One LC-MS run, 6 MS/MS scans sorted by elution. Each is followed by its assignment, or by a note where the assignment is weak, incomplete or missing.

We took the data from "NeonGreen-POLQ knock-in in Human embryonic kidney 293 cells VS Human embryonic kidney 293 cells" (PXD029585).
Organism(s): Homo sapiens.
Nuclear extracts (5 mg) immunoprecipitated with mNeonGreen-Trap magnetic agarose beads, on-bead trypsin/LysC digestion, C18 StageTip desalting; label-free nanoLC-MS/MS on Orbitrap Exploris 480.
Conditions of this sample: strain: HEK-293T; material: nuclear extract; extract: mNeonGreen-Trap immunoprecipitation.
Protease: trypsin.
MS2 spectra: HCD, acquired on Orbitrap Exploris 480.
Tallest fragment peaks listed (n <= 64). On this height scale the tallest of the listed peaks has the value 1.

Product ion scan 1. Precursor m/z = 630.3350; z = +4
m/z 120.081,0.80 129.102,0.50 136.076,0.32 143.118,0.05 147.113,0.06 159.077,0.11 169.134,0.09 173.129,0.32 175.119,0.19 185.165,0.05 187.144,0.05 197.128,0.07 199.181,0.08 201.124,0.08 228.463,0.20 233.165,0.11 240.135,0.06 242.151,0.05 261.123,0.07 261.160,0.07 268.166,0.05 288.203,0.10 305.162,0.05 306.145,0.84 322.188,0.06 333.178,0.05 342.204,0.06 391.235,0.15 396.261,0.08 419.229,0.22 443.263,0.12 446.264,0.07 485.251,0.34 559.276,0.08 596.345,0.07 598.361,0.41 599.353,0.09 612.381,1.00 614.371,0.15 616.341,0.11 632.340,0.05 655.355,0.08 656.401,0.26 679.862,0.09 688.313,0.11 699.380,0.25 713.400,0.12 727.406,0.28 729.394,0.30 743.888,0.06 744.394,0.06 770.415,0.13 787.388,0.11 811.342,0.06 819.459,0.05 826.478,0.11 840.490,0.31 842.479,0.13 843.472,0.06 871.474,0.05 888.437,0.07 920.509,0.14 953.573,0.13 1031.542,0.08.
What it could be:
1. SLKDEDVLQKLPVGTTATLYFR plus an aluminium ion in place of three protons (+23.958 Da), site not determined (confidence 40%)
Identified fragments:
m/z 120.081,0.80[imm. F] 129.102,0.50[?] 136.076,0.32[imm. Y] 143.118,0.05[?] 147.113,0.06[?] 159.077,0.11[?] 169.134,0.09[?] 173.129,0.32[a2] 175.119,0.19[y1] 185.165,0.05[?] 187.144,0.05[?] 197.128,0.07[?] 199.181,0.08[?] 201.124,0.08[b2] 228.463,0.20[?] 233.165,0.11[?] 240.135,0.06[?] 242.151,0.05[?] 261.123,0.07[?] 261.160,0.07[?] 268.166,0.05[?] 288.203,0.10[?] 305.162,0.05[y2-NH3] 306.145,0.84[?] 322.188,0.06[y2] 333.178,0.05[?] 342.204,0.06[?] 391.235,0.15[?] 396.261,0.08[?] 419.229,0.22[?] 443.263,0.12[?] 446.264,0.07[?] 485.251,0.34[y3] 559.276,0.08[?] 596.345,0.07[?] 598.361,0.41[?] 599.353,0.09[?] 612.381,1.00[?] 614.371,0.15[?] 616.341,0.11[?] 632.340,0.05[?] 655.355,0.08[?] 656.401,0.26[?] 679.862,0.09[?] 688.313,0.11[?] 699.380,0.25[y5] 713.400,0.12[?] 727.406,0.28[?] 729.394,0.30[?] 743.888,0.06[?] 744.394,0.06[?] 770.415,0.13[y6] 787.388,0.11[?] 811.342,0.06[b7] 819.459,0.05[?] 826.478,0.11[?] 840.490,0.31[?] 842.479,0.13[?] 843.472,0.06[?] 871.474,0.05[y7] 888.437,0.07[?] 920.509,0.14[?] 953.573,0.13[?] 1031.542,0.08[?].

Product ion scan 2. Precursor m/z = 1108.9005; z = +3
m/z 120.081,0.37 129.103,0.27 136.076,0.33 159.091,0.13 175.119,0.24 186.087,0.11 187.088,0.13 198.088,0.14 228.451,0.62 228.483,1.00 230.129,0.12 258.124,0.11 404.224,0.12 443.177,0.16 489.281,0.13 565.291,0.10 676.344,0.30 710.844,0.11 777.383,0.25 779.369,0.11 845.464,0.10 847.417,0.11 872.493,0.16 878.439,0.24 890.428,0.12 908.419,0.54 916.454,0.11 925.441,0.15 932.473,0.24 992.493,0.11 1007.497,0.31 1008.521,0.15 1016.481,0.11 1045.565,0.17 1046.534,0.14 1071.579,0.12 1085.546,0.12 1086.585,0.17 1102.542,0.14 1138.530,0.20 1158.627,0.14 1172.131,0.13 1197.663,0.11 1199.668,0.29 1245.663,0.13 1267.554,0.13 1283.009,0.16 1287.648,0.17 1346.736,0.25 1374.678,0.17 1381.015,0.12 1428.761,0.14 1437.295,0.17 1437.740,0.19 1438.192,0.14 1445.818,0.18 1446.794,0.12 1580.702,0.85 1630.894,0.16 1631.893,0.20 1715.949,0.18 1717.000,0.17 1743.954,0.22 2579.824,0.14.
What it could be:
1. LFGALLERGELFVGQLPSEEMVMTGSQGATR with an M+1 precursor (confidence 90%)
Mods: none
Molecular formula: C145H235N39O46S2
Theoretical neutral mass: 3322.6690 Da
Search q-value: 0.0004
Protein match: Nucleolar complex protein 4 homolog (NOC4L, Q9BVI4)
Identified fragments:
m/z 120.081,0.37[imm. F] 129.103,0.27[?] 136.076,0.33[?] 159.091,0.13[?] 175.119,0.24[y1] 186.087,0.11[?] 187.088,0.13[?] 198.088,0.14[?] 228.451,0.62[?] 228.483,1.00[?] 230.129,0.12[?] 258.124,0.11[?] 404.224,0.12[y4] 443.177,0.16[internal-PSEE] 489.281,0.13[?] 565.291,0.10[?] 676.344,0.30[y7] 710.844,0.11[?] 777.383,0.25[y8] 779.369,0.11[?] 845.464,0.10[?] 847.417,0.11[?] 872.493,0.16[b16++] 878.439,0.24[?] 890.428,0.12[y9-H2O] 908.419,0.54[y9] 916.454,0.11[?] 925.441,0.15[?] 932.473,0.24[?] 992.493,0.11[?] 1007.497,0.31[y10] 1008.521,0.15[?] 1016.481,0.11[?] 1045.565,0.17[?] 1046.534,0.14[?] 1071.579,0.12[?] 1085.546,0.12[?] 1086.585,0.17[b10] 1102.542,0.14[prec-H2O+++] 1138.530,0.20[y11] 1158.627,0.14[?] 1172.131,0.13[?] 1197.663,0.11[?] 1199.668,0.29[b11] 1245.663,0.13[?] 1267.554,0.13[y12] 1283.009,0.16[?] 1287.648,0.17[?] 1346.736,0.25[b12] 1374.678,0.17[?] 1381.015,0.12[?] 1428.761,0.14[b13-NH3] 1437.295,0.17[?] 1437.740,0.19[?] 1438.192,0.14[?] 1445.818,0.18[b13] 1446.794,0.12[?] 1580.702,0.85[y15] 1630.894,0.16[b15] 1631.893,0.20[b15 isotope] 1715.949,0.18[?] 1717.000,0.17[?] 1743.954,0.22[b16] 2579.824,0.14[?].

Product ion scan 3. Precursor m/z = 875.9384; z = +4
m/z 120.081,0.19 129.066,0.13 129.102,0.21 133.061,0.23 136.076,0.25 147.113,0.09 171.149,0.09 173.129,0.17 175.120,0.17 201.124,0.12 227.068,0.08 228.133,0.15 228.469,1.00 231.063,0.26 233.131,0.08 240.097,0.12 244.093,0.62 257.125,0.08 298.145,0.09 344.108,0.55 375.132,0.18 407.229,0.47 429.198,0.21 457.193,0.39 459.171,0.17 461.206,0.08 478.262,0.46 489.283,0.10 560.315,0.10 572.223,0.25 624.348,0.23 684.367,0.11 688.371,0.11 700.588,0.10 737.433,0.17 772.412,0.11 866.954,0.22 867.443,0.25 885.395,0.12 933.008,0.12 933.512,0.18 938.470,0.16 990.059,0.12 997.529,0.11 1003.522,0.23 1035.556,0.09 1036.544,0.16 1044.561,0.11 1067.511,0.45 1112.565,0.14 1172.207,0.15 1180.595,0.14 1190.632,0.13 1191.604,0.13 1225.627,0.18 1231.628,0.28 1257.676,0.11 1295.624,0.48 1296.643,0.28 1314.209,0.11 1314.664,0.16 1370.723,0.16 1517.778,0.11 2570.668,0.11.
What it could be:
1. DQMQQQLNDYEQLLDVKLALDMEISAYRK with an M+2 precursor (confidence 85%)
Mods: none
Molecular formula: C151H244N40O51S2
Theoretical neutral mass: 3497.7171 Da
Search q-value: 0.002
Protein match: Lamin-B1 (LMNB1, P20700)
Identified fragments:
m/z 120.081,0.19[?] 129.066,0.13[?] 129.102,0.21[y1-H2O] 133.061,0.23[?] 136.076,0.25[imm. Y] 147.113,0.09[y1] 171.149,0.09[?] 173.129,0.17[?] 175.120,0.17[?] 201.124,0.12[?] 227.068,0.08[b2-NH3] 228.133,0.15[?] 228.469,1.00[?] 231.063,0.26[?] 233.131,0.08[?] 240.097,0.12[?] 244.093,0.62[b2] 257.125,0.08[?] 298.145,0.09[?] 344.108,0.55[?] 375.132,0.18[b3] 407.229,0.47[?] 429.198,0.21[?] 457.193,0.39[?] 459.171,0.17[?] 461.206,0.08[internal-MEIS] 478.262,0.46[?] 489.283,0.10[?] 560.315,0.10[?] 572.223,0.25[?] 624.348,0.23[y5] 684.367,0.11[?] 688.371,0.11[?] 700.588,0.10[?] 737.433,0.17[y6] 772.412,0.11[?] 866.954,0.22[?] 867.443,0.25[?] 885.395,0.12[?] 933.008,0.12[y16++] 933.512,0.18[y16++ isotope] 938.470,0.16[?] 990.059,0.12[?] 997.529,0.11[y8] 1003.522,0.23[?] 1035.556,0.09[?] 1036.544,0.16[?] 1044.561,0.11[?] 1067.511,0.45[?] 1112.565,0.14[?] 1172.207,0.15[?] 1180.595,0.14[?] 1190.632,0.13[y20-H2O++] 1191.604,0.13[?] 1225.627,0.18[y10] 1231.628,0.28[?] 1257.676,0.11[?] 1295.624,0.48[?] 1296.643,0.28[y11] 1314.209,0.11[?] 1314.664,0.16[?] 1370.723,0.16[y23++] 1517.778,0.11[?] 2570.668,0.11[?].

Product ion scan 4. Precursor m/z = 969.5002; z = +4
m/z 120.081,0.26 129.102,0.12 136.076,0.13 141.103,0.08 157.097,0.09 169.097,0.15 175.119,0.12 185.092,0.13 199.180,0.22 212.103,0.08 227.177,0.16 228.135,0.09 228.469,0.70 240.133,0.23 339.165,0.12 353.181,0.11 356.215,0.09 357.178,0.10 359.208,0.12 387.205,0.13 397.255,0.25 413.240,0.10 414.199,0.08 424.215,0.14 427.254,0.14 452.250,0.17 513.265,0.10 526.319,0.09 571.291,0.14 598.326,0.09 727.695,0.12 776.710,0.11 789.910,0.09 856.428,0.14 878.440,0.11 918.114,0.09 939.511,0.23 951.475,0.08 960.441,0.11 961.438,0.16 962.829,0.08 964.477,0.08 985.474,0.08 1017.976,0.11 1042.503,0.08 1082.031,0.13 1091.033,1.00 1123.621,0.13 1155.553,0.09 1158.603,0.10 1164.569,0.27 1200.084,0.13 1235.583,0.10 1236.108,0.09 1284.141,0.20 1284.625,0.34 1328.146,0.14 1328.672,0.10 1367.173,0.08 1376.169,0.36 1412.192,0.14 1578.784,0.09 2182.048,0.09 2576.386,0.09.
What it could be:
1. ILEAVGLQDIAPSPAAFPNFEDSTLFGREYIDHLK with an M+1 precursor (confidence 90%)
Mods: none
Molecular formula: C178H269N43O54
Theoretical neutral mass: 3872.9625 Da
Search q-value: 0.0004
Protein match: SURP and G-patch domain-containing protein 2 (SUGP2, Q8IX01)
Identified fragments:
m/z 120.081,0.26[imm. F] 129.102,0.12[y1-H2O] 136.076,0.13[imm. Y] 141.103,0.08[internal-AP-CO] 157.097,0.09[internal-VG] 169.097,0.15[internal-AP] 175.119,0.12[?] 185.092,0.13[internal-PS] 199.180,0.22[a2] 212.103,0.08[internal-PN] 227.177,0.16[b2] 228.135,0.09[internal-AVG] 228.469,0.70[?] 240.133,0.23[internal-PAA] 339.165,0.12[?] 353.181,0.11[internal-APSP] 356.215,0.09[b3] 357.178,0.10[internal-LQD] 359.208,0.12[?] 387.205,0.13[internal-PAAF] 397.255,0.25[y3] 413.240,0.10[internal-LEAV] 414.199,0.08[internal-GLQD] 424.215,0.14[internal-PSPAA] 427.254,0.14[b4] 452.250,0.17[?] 513.265,0.10[?] 526.319,0.09[b5] 571.291,0.14[?] 598.326,0.09[?] 727.695,0.12[y18+++] 776.710,0.11[y19+++] 789.910,0.09[y13++] 856.428,0.14[y22+++] 878.440,0.11[?] 918.114,0.09[?] 939.511,0.23[b9] 951.475,0.08[?] 960.441,0.11[?] 961.438,0.16[?] 962.829,0.08[?] 964.477,0.08[?] 985.474,0.08[y16++] 1017.976,0.11[?] 1042.503,0.08[y17++] 1082.031,0.13[y18-H2O++] 1091.033,1.00[y18++] 1123.621,0.13[b11] 1155.553,0.09[y19-H2O++] 1158.603,0.10[?] 1164.569,0.27[y19++] 1200.084,0.13[y20++] 1235.583,0.10[y21++] 1236.108,0.09[?] 1284.141,0.20[y22++] 1284.625,0.34[?] 1328.146,0.14[?] 1328.672,0.10[?] 1367.173,0.08[y24-H2O++] 1376.169,0.36[y24++] 1412.192,0.14[?] 1578.784,0.09[?] 2182.048,0.09[?] 2576.386,0.09[?].

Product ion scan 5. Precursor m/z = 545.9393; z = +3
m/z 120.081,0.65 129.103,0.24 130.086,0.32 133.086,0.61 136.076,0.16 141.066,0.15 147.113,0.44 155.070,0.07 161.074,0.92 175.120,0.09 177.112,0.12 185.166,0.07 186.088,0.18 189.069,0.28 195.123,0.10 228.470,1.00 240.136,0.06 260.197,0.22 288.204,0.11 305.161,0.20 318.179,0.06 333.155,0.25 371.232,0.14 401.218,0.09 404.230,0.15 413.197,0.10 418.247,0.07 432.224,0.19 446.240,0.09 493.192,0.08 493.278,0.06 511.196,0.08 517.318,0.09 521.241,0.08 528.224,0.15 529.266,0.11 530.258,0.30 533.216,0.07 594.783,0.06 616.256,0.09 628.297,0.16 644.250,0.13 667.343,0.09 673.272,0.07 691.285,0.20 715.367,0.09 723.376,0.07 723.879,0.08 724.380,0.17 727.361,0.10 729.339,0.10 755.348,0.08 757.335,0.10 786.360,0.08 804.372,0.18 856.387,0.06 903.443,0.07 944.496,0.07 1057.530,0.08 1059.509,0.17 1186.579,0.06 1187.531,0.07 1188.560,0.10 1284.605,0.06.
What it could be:
1. GMGGAFVLVLYDEIK with an aluminium ion in place of three protons (+23.958 Da); the site is not settled (confidence 45%)
2. GMGGAFVLVLYDELK and an aluminium ion in place of three protons (+23.958 Da), position not fixed by the fragments (confidence 45%)
Identified fragments (first sequence):
m/z 120.081,0.65[imm. F] 129.103,0.24[y1-H2O] 130.086,0.32[y1-NH3] 133.086,0.61[?] 136.076,0.16[imm. Y] 141.066,0.15[?] 147.113,0.44[y1] 155.070,0.07[?] 161.074,0.92[a2] 175.120,0.09[?] 177.112,0.12[?] 185.166,0.07[?] 186.088,0.18[internal-GGA] 189.069,0.28[b2] 195.123,0.10[?] 228.470,1.00[?] 240.136,0.06[?] 260.197,0.22[y2] 288.204,0.11[?] 305.161,0.20[?] 318.179,0.06[internal-AFV] 333.155,0.25[internal-GGAF] 371.232,0.14[?] 401.218,0.09[?] 404.230,0.15[?] 413.197,0.10[y3] 418.247,0.07[?] 432.224,0.19[?] 446.240,0.09[?] 493.192,0.08[?] 493.278,0.06[?] 511.196,0.08[y4-NH3] 517.318,0.09[?] 521.241,0.08[?] 528.224,0.15[y4] 529.266,0.11[?] 530.258,0.30[?] 533.216,0.07[?] 594.783,0.06[?] 616.256,0.09[?] 628.297,0.16[?] 644.250,0.13[?] 667.343,0.09[y11++] 673.272,0.07[y5-H2O] 691.285,0.20[y5] 715.367,0.09[b8-H2O] 723.376,0.07[?] 723.879,0.08[?] 724.380,0.17[y13++] 727.361,0.10[?] 729.339,0.10[?] 755.348,0.08[?] 757.335,0.10[?] 786.360,0.08[y6-H2O] 804.372,0.18[y6] 856.387,0.06[?] 903.443,0.07[y7] 944.496,0.07[?] 1057.530,0.08[?] 1059.509,0.17[?] 1186.579,0.06[?] 1187.531,0.07[?] 1188.560,0.10[?] 1284.605,0.06[?].

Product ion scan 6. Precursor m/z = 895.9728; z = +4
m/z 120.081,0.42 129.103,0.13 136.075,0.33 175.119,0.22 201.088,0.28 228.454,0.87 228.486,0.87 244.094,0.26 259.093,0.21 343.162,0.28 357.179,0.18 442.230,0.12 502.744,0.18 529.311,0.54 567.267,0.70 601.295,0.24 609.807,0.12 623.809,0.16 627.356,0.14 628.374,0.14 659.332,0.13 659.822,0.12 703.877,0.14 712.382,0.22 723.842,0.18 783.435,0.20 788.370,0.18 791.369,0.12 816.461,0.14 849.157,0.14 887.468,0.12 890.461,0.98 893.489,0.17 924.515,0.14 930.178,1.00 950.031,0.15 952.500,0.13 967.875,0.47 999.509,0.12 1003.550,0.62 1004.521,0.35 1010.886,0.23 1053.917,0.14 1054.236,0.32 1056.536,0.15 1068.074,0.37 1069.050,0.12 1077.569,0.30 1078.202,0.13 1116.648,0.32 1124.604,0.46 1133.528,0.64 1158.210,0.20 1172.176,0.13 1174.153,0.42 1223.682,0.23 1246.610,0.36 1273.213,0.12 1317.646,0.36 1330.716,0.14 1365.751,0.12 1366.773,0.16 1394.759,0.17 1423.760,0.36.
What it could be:
1. LSPVVGAVYGPELYAASSFQADVSLGNDAAVPLSGR with an M+3 precursor (confidence 60%)
Identified fragments:
m/z 120.081,0.42[imm. F] 129.103,0.13[?] 136.075,0.33[imm. Y] 175.119,0.22[y1] 201.088,0.28[?] 228.454,0.87[?] 228.486,0.87[?] 244.094,0.26[?] 259.093,0.21[?] 343.162,0.28[?] 357.179,0.18[?] 442.230,0.12[?] 502.744,0.18[?] 529.311,0.54[y5] 567.267,0.70[?] 601.295,0.24[?] 609.807,0.12[?] 623.809,0.16[?] 627.356,0.14[?] 628.374,0.14[y6] 659.332,0.13[?] 659.822,0.12[?] 703.877,0.14[?] 712.382,0.22[?] 723.842,0.18[?] 783.435,0.20[?] 788.370,0.18[?] 791.369,0.12[?] 816.461,0.14[?] 849.157,0.14[?] 887.468,0.12[?] 890.461,0.98[?] 893.489,0.17[?] 924.515,0.14[?] 930.178,1.00[?] 950.031,0.15[?] 952.500,0.13[?] 967.875,0.47[?] 999.509,0.12[y10] 1003.550,0.62[?] 1004.521,0.35[?] 1010.886,0.23[?] 1053.917,0.14[?] 1054.236,0.32[?] 1056.536,0.15[y11] 1068.074,0.37[?] 1069.050,0.12[?] 1077.569,0.30[?] 1078.202,0.13[?] 1116.648,0.32[?] 1124.604,0.46[?] 1133.528,0.64[?] 1158.210,0.20[?] 1172.176,0.13[?] 1174.153,0.42[?] 1223.682,0.23[?] 1246.610,0.36[?] 1273.213,0.12[?] 1317.646,0.36[?] 1330.716,0.14[?] 1365.751,0.12[?] 1366.773,0.16[?] 1394.759,0.17[?] 1423.760,0.36[?].